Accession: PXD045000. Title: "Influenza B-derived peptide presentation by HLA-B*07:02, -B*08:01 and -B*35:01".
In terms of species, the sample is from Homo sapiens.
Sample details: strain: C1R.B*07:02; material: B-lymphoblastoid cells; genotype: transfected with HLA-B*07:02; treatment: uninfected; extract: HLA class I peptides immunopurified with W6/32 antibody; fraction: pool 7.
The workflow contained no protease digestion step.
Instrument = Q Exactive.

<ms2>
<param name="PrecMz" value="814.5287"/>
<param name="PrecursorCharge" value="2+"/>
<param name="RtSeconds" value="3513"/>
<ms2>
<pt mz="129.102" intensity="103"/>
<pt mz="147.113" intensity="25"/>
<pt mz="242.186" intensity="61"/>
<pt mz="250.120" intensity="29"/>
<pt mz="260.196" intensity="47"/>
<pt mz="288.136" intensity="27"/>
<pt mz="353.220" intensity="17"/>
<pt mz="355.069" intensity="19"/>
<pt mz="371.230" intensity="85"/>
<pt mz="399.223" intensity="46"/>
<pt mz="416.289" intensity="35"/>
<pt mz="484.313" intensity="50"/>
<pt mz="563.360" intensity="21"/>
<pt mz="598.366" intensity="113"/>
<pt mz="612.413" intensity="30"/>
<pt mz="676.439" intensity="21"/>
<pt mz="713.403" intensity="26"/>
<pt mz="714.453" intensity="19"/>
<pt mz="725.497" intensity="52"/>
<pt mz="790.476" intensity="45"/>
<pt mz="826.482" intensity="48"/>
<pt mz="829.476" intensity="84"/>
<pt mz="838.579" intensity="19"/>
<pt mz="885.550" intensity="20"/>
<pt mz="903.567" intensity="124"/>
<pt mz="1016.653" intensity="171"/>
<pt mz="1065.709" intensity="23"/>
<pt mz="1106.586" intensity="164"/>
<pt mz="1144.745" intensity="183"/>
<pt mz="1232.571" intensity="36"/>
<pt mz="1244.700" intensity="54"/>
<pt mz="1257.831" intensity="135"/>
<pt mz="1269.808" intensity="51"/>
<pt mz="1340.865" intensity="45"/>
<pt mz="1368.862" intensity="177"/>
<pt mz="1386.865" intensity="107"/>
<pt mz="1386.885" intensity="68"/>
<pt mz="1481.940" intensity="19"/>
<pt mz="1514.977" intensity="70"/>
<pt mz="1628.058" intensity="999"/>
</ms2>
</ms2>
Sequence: LKEIKILNIFGVIK, very high
Chemical formula: C79H138N18O18; Calculated monoisotopic mass: 1627.0436 Da; Mass error: -0.5 ppm; Explained intensity: 82%; Protein's organism: Homo sapiens; Order taken from the database: none
Matched peaks: y1-18 = 129.102, y1 = 147.113, b2 = 242.186, y2 = 260.196, b3-18 = 353.220, b3 = 371.230, y4 = 416.289, b4 = 484.313, y5 = 563.360, b10-17^2 = 598.366, b5 = 612.413, y6 = 676.439, b6 = 725.497, y7 = 790.476, b7 = 838.579, y8 = 903.567, y9 = 1016.653, b9 = 1065.709, y10 = 1144.745, y11 = 1257.831, b11 = 1269.808, a12 = 1340.865, b12 = 1368.862, y12 = 1386.865, b13 = 1481.940, y13 = 1514.977, precursor = 1628.058